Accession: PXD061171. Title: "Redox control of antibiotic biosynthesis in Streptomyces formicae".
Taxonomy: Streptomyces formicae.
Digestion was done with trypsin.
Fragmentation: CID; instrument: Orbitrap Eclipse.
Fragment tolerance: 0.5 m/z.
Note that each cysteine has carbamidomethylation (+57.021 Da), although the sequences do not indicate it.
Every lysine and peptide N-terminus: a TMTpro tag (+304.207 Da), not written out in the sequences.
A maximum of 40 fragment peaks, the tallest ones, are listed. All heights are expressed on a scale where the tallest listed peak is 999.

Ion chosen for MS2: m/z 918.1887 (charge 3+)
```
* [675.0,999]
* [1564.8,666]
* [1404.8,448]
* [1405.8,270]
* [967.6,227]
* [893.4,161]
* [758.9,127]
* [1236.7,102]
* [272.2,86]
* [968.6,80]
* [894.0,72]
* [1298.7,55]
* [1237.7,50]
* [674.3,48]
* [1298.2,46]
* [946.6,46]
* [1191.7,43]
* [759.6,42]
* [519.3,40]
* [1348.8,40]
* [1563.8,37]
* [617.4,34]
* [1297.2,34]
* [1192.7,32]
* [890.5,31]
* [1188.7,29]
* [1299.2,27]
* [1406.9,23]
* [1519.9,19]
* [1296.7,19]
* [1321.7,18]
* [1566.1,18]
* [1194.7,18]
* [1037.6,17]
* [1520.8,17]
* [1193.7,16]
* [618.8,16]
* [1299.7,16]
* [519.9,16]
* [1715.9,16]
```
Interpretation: EGNKPVDPAPGDPLTTAPVIR
Reliability: fairly high
Runners-up: n/a
Molecular formula: C110[13C]14H204N28[15N]4O37; Calculated mass: 2751.5416 Da; Share of listed intensity explained: 65%; Backbone bonds with an ion: 5 of 20; Protein: DUF7927 domain-containing protein (KY5_3674, A0A291QAP0); Protein's organism: Streptomyces formicae; Residues the ladder does not order: E1-K4, P5-V6, P8-A9, P10-D12, P13-R21
Identified fragments: 519.3 b4++, 617.4 b6++, 675.0 b7++, 758.9 b9++, 893.4 b12++, 967.6 y9, 968.6 y9 isotope, 1037.6 b4, 1236.7 y12, 1237.7 y12 isotope, 1348.8 b7, 1404.8 y14, 1405.8 y14 isotope, 1519.9 y15, 1520.8 y15 isotope, 1715.9 y17